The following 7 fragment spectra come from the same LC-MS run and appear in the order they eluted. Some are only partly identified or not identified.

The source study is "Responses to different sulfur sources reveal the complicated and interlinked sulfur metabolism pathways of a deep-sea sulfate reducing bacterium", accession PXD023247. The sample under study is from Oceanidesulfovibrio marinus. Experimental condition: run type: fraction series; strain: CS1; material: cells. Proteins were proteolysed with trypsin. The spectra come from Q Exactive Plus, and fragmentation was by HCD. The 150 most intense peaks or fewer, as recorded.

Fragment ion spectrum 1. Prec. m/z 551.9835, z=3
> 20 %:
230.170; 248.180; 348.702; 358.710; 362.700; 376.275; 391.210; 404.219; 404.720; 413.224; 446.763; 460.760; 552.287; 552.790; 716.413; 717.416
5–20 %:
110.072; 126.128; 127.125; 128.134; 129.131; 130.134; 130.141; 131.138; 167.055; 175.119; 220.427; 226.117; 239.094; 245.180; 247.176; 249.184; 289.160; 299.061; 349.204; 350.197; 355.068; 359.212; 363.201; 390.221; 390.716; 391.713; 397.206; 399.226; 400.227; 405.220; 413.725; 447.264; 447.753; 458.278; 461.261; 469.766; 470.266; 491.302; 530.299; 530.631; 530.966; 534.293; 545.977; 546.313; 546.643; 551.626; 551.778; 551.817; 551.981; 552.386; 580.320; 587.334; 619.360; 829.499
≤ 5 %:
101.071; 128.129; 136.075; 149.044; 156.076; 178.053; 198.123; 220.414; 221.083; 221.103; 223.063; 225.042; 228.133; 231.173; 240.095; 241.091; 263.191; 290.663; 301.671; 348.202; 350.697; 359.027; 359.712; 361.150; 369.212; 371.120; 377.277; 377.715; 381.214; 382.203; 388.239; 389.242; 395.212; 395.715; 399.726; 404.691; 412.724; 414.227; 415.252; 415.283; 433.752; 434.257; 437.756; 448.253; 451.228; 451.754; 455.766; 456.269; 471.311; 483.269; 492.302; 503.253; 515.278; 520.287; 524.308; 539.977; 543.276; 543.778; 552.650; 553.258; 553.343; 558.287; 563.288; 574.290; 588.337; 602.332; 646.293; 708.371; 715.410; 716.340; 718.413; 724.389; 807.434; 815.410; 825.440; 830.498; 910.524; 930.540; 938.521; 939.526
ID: K[TMT6plex]GGDHTLPQDK[TMT6plex] (very likely) or [TMT6plex]-KGGDHTLPQDK[TMT6plex] (long shot)
Same sequence; the site is what is uncertain.
PTMs: a TMT 6/10/11-plex tag on K1 and a TMT 6/10/11-plex tag on K11
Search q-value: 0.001
Species: Oceanidesulfovibrio marinus
Ion assignments, taking the likeliest candidate: y1 = 376.275; y2 = 491.302; y3 = 619.360; y4 = 716.413; y4^2+ = 358.710; y5 = 829.499; y5^2+ = 415.252; y6 = 930.540; b2 = 415.283; b4 = 587.334; b5 = 724.389; b5^2+ = 362.700; b6 = 825.440; b6^2+ = 413.224; b7 = 938.521; b7^2+ = 469.766; y3-NH3 = 602.332; y3-NH3^2+ = 301.671; y4-NH3^2+ = 350.197; b6-H2O = 807.434; b6-H2O^2+ = 404.219; b7-H2O^2+ = 460.760; a7 = 910.524; prec-H2O^3+ = 545.977; prec^3+ = 551.981; int(PQ-CO) = 198.123; int(PQ) = 226.117; Q immonium = 101.071; H immonium = 110.072; whole tag = 230.170; reporter ion = 126.128; reporter ion = 127.125; reporter ion = 128.129; reporter ion = 128.134; reporter ion = 129.131; reporter ion = 130.134; reporter ion = 130.141; reporter ion = 131.138; whole tag isotope = 231.173; y4-NH3^2+ isotope = 350.697; y4^2+ isotope = 359.212; y4^2+ 2nd isotope = 359.712; b5^2+ isotope = 363.201; y1 isotope = 377.277; b6-H2O^2+ isotope = 404.720; b6-H2O^2+ 2nd isotope = 405.220; b6^2+ isotope = 413.725; b6^2+ 2nd isotope = 414.227; b7-H2O^2+ isotope = 461.261; b7^2+ isotope = 470.266; y2 isotope = 492.302; prec-H2O^3+ isotope = 546.313; prec-H2O^3+ 2nd isotope = 546.643; b4 isotope = 588.337; y4 isotope = 717.416; y5 isotope = 830.498; b7 isotope = 939.526

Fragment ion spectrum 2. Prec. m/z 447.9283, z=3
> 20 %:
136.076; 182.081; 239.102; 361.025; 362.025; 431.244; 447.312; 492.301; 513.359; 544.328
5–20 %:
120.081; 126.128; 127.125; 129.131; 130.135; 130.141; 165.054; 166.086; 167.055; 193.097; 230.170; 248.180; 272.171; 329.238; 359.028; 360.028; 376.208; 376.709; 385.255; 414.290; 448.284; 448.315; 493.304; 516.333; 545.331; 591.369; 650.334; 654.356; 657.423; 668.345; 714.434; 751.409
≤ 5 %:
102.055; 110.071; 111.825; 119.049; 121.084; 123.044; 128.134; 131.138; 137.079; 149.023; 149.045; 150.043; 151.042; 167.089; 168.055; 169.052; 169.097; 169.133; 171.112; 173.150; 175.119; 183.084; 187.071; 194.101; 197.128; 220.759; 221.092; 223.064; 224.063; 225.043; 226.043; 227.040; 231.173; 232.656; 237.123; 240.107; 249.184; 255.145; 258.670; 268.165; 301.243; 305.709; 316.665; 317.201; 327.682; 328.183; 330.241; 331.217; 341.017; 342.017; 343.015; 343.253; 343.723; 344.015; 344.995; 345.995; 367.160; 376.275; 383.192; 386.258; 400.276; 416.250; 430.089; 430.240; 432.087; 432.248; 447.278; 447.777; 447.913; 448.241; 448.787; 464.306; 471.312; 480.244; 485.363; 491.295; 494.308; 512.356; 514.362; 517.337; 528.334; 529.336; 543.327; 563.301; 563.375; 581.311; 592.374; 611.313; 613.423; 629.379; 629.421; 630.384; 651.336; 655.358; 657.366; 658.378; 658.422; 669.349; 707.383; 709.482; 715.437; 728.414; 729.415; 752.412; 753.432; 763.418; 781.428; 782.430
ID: [TMT6plex]-VYVPAT[Dehydrated]DIPR (toss-up) or [TMT6plex]-VYVPATD[Dehydrated]IPR (long shot)
Same sequence; the site is what is uncertain.
Species: Oceanidesulfovibrio marinus
Ion assignments, taking the likeliest candidate: y1 = 175.119; y2 = 272.171; y3 = 385.255; y6 = 654.356; y6^2+ = 327.682; y7 = 751.409; y7^2+ = 376.208; b1 = 329.238; b2 = 492.301; b3 = 591.369; y2-NH3 = 255.145; a1 = 301.243; a2 = 464.306; a3 = 563.375; int(VPA) = 268.165; int(PAT[Dehydrated]D) = 367.160; int(AT[Dehydrated]DI) = 383.192; int(PAT[Dehydrated]DI) = 480.244; Y immonium = 136.076; whole tag = 230.170; reporter ion = 126.128; reporter ion = 127.125; reporter ion = 128.134; reporter ion = 129.131; reporter ion = 130.135; reporter ion = 130.141; reporter ion = 131.138; Y immonium isotope = 137.079; whole tag isotope = 231.173; y6^2+ isotope = 328.183; b1 isotope = 330.241; y7^2+ isotope = 376.709; y3 isotope = 386.258; b2 isotope = 493.304; b2 2nd isotope = 494.308; b3 isotope = 592.374; y6 isotope = 655.358; y7 isotope = 752.412

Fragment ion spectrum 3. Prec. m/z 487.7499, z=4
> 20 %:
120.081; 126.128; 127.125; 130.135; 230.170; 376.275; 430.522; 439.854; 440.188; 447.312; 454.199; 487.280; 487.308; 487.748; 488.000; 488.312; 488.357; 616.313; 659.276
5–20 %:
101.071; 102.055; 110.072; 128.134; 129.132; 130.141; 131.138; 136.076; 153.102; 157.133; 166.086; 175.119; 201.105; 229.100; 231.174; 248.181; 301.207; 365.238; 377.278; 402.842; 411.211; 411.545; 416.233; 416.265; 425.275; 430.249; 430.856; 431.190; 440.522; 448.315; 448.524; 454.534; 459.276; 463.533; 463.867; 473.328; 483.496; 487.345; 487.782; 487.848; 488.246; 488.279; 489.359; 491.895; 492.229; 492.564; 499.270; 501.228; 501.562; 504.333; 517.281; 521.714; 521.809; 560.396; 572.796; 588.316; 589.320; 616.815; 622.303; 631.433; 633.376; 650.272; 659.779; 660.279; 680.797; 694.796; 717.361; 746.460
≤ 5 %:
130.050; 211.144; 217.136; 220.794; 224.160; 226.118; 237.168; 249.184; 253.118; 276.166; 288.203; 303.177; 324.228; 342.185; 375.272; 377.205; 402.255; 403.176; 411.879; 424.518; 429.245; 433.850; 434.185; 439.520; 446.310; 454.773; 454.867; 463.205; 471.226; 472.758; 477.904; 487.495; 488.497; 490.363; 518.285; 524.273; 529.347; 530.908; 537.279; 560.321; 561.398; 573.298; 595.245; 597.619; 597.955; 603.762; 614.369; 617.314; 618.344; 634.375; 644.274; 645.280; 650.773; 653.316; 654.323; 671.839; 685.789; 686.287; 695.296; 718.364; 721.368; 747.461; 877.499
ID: [TMT6plex]-AESAESAEFQALAK[TMT6plex] + a calcium ion in place of two protons (+37.947 Da) (site open) (very likely)
Species: Oceanidesulfovibrio marinus
Ion assignments: y1 = 376.275; y2 = 447.312; y2^2+ = 224.160; y3 = 560.396; y4 = 631.433; y7^2+ = 537.279; y8^2+ = 572.796; y9^2+ = 616.313; b1 = 301.207; b2 = 430.249; b3 = 517.281; b4 = 588.316; b5 = 717.361; b3-H2O = 499.270; a2 = 402.255; a4 = 560.321; prec-NH3^4+ = 483.496; prec^4+ = 487.748; Q immonium = 101.071; E immonium = 102.055; F immonium = 120.081; whole tag = 230.170; reporter ion = 126.128; reporter ion = 127.125; reporter ion = 128.134; reporter ion = 129.132; reporter ion = 130.135; reporter ion = 130.141; reporter ion = 131.138; whole tag isotope = 231.174; y1 isotope = 377.278; y2 isotope = 448.315; prec^4+ isotope = 488.000; prec^4+ 2nd isotope = 488.246; b3 isotope = 518.285; y3 isotope = 561.398; y8^2+ isotope = 573.298; b4 isotope = 589.320; y9^2+ isotope = 616.815; y9^2+ 2nd isotope = 617.314; b5 isotope = 718.364

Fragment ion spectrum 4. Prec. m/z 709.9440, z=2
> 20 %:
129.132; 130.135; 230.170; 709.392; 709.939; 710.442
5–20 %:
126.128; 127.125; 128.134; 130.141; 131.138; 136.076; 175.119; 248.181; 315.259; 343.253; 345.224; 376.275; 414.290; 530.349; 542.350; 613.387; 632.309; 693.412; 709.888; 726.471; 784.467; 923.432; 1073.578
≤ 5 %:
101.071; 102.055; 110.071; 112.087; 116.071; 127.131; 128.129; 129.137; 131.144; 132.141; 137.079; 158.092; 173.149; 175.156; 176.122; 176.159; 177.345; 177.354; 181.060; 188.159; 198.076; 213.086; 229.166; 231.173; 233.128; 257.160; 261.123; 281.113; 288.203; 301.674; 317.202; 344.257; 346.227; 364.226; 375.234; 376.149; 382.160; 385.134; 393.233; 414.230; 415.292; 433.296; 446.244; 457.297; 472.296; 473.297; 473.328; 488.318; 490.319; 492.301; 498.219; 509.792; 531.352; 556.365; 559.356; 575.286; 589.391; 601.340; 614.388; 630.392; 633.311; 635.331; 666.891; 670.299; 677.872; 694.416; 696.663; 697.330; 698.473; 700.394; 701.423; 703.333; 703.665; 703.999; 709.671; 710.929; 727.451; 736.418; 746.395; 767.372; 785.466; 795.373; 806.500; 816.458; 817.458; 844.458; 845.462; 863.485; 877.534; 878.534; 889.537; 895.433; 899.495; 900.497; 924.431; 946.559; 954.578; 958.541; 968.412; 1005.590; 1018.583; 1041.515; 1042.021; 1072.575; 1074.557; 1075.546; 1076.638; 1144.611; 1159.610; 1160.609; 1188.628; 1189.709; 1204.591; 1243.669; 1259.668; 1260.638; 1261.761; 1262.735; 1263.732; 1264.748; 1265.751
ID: [TMT6plex]-LAQAIYGPK[TMT6plex] (near certain)
PTMs: a TMT 6/10/11-plex tag on the N-terminus and a TMT 6/10/11-plex tag on K9
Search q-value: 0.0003
Ion assignments: y1 = 376.275; y2 = 473.328; y3 = 530.349; y4 = 693.412; y5 = 806.500; y6 = 877.534; y7 = 1005.590; y8 = 1076.638; b1 = 343.253; b2 = 414.290; b3 = 542.350; b4 = 613.387; b5 = 726.471; b6 = 889.537; b7 = 946.559; a1 = 315.259; a5 = 698.473; prec-NH3^2+ = 701.423; prec^2+ = 709.939; Q immonium = 101.071; Y immonium = 136.076; whole tag = 230.170; reporter ion = 126.128; reporter ion = 127.125; reporter ion = 127.131; reporter ion = 128.129; reporter ion = 128.134; reporter ion = 129.132; reporter ion = 129.137; reporter ion = 130.135; reporter ion = 130.141; reporter ion = 131.138; reporter ion = 131.144; reporter ion isotope = 132.141; Y immonium isotope = 137.079; whole tag isotope = 231.173; b1 isotope = 344.257; b2 isotope = 415.292; y3 isotope = 531.352; b4 isotope = 614.388; y4 isotope = 694.416; prec^2+ isotope = 710.442; y6 isotope = 878.534

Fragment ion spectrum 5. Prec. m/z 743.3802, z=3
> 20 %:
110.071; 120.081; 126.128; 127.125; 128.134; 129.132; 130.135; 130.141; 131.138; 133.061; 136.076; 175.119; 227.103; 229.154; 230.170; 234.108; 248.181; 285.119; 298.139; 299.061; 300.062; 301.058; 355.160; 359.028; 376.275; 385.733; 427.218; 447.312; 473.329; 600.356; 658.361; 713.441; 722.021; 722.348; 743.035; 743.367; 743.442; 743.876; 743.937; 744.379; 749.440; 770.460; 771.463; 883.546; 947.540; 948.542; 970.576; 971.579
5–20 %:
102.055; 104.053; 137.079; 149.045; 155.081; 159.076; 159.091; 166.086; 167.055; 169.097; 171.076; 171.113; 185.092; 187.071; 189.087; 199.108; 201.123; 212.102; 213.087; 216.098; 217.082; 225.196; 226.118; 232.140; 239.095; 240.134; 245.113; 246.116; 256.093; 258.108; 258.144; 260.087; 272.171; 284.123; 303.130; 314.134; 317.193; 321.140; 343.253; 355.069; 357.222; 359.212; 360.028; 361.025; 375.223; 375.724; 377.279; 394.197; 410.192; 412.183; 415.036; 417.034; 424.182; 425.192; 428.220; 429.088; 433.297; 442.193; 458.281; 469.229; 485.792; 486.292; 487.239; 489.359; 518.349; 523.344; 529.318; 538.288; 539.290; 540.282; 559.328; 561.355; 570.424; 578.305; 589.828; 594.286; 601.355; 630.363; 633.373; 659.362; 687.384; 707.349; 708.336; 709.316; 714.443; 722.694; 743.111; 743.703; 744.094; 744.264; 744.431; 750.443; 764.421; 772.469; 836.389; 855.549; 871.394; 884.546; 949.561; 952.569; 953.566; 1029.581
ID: [TMT6plex]-LDAALGLSPEAGPAADSAASTN (near certain)
PTMs: a TMT 6/10/11-plex tag on the N-terminus
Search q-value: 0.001
Ion assignments: y1 = 133.061; y2 = 234.108; y3 = 321.140; b1 = 343.253; b2 = 458.281; b3 = 529.318; b4 = 600.356; b5 = 713.441; b6 = 770.460; b7 = 883.546; b8 = 970.576; y2-H2O = 216.098; y2-NH3 = 217.082; y3-H2O = 303.130; b8-H2O = 952.569; a7 = 855.549; int(AGP) = 226.118; int(PAA) = 240.134; int(DAA) = 258.108; int(GLS) = 258.144; int(PEA) = 298.139; int(SPE) = 314.134; int(PEAG) = 355.160; int(LSPE) = 427.218; int(PAADS) = 442.193; E immonium = 102.055; whole tag = 230.170; reporter ion = 126.128; reporter ion = 127.125; reporter ion = 128.134; reporter ion = 129.132; reporter ion = 130.135; reporter ion = 130.141; reporter ion = 131.138; int(LSPE) isotope = 428.220; b4 isotope = 601.355; b5 isotope = 714.443; b6 isotope = 771.463; b6 2nd isotope = 772.469; b7 isotope = 884.546; b8-H2O isotope = 953.566; b8 isotope = 971.579

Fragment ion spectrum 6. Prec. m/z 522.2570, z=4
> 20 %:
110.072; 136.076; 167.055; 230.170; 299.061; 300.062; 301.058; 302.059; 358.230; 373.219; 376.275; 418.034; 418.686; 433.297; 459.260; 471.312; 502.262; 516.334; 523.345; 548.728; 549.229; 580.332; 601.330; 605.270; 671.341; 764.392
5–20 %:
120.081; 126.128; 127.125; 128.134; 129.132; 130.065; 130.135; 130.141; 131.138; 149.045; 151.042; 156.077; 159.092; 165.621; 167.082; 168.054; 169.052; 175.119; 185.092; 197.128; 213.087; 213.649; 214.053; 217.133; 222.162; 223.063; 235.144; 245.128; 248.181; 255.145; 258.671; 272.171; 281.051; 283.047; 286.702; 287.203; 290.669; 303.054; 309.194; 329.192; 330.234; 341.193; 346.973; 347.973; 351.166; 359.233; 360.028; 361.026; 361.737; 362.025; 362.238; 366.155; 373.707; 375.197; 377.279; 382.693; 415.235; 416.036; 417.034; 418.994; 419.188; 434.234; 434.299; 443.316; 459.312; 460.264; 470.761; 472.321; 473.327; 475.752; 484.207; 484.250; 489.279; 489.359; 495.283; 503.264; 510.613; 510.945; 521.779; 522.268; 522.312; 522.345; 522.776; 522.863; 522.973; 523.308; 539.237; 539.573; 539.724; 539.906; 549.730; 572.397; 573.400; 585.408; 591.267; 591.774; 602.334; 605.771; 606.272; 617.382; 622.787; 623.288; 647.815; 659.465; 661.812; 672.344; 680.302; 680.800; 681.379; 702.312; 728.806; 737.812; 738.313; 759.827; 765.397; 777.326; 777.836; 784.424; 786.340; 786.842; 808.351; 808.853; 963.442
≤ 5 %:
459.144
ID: [TMT6plex]-QIPDDMELIYVETPR plus a calcium ion in place of two protons (+37.947 Da), site not determined (very likely)
Ion assignments: y1 = 175.119; y2 = 272.171; y3 = 373.219; y4 = 502.262; y5 = 601.330; y6 = 764.392; y11^2+ = 702.312; y12^2+ = 759.827; y13^2+ = 808.351; b1 = 358.230; b2 = 471.312; y2-NH3 = 255.145; y4-H2O = 484.250; a1 = 330.234; a2 = 443.316; Y immonium = 136.076; whole tag = 230.170; reporter ion = 126.128; reporter ion = 127.125; reporter ion = 128.134; reporter ion = 129.132; reporter ion = 130.135; reporter ion = 130.141; reporter ion = 131.138; b1 isotope = 359.233; y4 isotope = 503.264; y5 isotope = 602.334; y6 isotope = 765.397; y13^2+ isotope = 808.853

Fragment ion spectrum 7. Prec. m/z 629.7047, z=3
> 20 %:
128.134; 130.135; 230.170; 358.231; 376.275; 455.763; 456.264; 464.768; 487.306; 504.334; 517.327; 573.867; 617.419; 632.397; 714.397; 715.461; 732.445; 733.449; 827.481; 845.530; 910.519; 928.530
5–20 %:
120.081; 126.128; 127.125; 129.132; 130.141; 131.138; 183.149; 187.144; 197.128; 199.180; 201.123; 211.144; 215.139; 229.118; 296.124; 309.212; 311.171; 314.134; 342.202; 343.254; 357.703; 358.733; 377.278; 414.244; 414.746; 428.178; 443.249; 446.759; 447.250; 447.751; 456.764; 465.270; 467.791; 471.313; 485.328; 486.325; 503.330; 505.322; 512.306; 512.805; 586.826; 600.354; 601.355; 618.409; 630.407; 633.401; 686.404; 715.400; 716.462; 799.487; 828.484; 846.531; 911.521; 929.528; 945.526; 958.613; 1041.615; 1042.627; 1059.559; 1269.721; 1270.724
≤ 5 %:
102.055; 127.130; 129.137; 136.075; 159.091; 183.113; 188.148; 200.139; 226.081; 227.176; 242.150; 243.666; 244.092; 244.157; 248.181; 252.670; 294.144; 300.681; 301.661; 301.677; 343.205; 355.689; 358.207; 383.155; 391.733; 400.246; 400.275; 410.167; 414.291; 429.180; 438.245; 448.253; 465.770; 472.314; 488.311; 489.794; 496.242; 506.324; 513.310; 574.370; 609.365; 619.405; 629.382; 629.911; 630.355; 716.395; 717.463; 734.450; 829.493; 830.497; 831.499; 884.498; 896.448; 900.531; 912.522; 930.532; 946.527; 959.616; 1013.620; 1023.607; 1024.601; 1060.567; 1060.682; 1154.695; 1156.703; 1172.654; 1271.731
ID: [TMT6plex]-IAAFPTDNLPLEK[TMT6plex] (near certain)
PTMs: a TMT 6/10/11-plex tag on the N-terminus and a TMT 6/10/11-plex tag on K13
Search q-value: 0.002
Ion assignments: y1 = 376.275; y2 = 505.322; y3 = 618.409; y4 = 715.461; y4^2+ = 358.231; b1 = 343.254; b2 = 414.291; b3 = 485.328; b4 = 632.397; b7 = 945.526; b8 = 1059.559; b9 = 1172.654; b10 = 1269.721; y2-H2O = 487.306; y2-H2O^2+ = 244.157; int(PTD-H2O) = 296.124; int(PTD) = 314.134; int(PTDN) = 428.178; E immonium = 102.055; F immonium = 120.081; whole tag = 230.170; reporter ion = 126.128; reporter ion = 127.125; reporter ion = 127.130; reporter ion = 128.134; reporter ion = 129.132; reporter ion = 129.137; reporter ion = 130.135; reporter ion = 130.141; reporter ion = 131.138; y4^2+ isotope = 358.733; y1 isotope = 377.278; int(PTDN) isotope = 429.180; y2-H2O isotope = 488.311; y2 isotope = 506.324; b4 isotope = 633.401; y4 isotope = 716.462; y4 2nd isotope = 717.463; b7 isotope = 946.527; b8 isotope = 1060.567; b10 isotope = 1270.724; b10 2nd isotope = 1271.731